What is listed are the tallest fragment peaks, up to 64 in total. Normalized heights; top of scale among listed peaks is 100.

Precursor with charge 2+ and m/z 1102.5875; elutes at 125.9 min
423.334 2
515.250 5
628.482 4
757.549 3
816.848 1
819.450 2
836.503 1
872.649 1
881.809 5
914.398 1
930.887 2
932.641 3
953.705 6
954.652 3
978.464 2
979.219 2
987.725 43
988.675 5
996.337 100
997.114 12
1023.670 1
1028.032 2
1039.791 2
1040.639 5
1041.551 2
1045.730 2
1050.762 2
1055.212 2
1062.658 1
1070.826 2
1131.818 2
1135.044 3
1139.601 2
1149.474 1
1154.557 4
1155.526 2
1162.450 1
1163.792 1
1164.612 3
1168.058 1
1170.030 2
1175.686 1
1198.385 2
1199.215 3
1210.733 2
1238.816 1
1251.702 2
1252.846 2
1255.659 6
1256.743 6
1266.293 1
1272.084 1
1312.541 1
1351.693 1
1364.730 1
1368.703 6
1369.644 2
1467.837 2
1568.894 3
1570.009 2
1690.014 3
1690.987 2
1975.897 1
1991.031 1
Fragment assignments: 515.250 y4, 1154.557 y10, 1255.659 y11, 1368.703 y12, 1467.837 y13, 1991.031 y18, 1164.612 b11, 1251.702 b12, 1351.693 y12-NH3, 819.450 b8-NH3, 1028.032 b19-NH3²⁺
Call: NVPPEVTVLTNSPVELREPN
Certainty: 90%
Modified residues: none
Mass error: +5.4 ppm
Bonds covered: 8 of 19
Neutral mass: 2203.160 Da

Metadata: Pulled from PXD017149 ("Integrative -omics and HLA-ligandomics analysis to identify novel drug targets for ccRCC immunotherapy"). Source organism: Homo sapiens. Protease treatment was omitted before the peptides were measured. Measured on LTQ Orbitrap (CID).